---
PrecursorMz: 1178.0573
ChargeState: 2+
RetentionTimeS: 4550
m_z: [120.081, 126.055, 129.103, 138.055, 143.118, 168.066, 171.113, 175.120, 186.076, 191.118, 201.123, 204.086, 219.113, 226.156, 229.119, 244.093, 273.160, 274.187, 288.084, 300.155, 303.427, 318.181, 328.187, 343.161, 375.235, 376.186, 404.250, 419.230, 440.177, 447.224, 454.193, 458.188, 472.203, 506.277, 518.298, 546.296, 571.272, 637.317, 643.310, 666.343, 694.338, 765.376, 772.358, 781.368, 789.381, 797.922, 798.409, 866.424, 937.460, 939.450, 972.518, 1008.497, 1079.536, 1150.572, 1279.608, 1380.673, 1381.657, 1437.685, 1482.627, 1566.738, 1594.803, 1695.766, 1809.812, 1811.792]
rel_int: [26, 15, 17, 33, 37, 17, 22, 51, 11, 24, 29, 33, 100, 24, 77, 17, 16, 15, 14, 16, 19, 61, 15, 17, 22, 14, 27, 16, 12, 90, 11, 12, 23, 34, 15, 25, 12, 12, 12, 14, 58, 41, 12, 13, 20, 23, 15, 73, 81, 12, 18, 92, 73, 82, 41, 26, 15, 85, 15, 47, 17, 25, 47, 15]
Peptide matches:
* AFVEVNEEGTEAAAATAGMMTVR	confident
Mods: none
Matched intensity: 75%
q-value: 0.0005
Neutral mass: 2354.100 Da
Order not shown by the fragments: A1-F2
Peak labels:
y1	175.120
y2	274.187
y3	375.235
y4	506.277
y5	637.317
y6	694.338
y7	765.376
y8	866.424
y9	937.460
y10	1008.497
y11	1079.536
y12	1150.572
y13	1279.608
y14	1380.673
y15	1437.685
y16	1566.738
y17	1695.766
y18	1809.812
b2	219.113
b3	318.181
b4	447.224
b5	546.296
b7	789.381
b6-NH3	643.310
b7-NH3	772.358
a2	191.118
a4	419.230
a5	518.298
internal-TV	201.123
internal-VE	229.119
internal-NE	244.093
internal-VEV	328.187
internal-EVN	343.161
internal-FVE	376.186
internal-EVNE	472.203
imm. F	120.081

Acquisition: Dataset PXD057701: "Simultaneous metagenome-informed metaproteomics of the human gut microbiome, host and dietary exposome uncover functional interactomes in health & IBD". Species in the dataset: Homo sapiens and Mus musculus. The enzyme used for digestion was trypsin. Peptide fragmentation: HCD.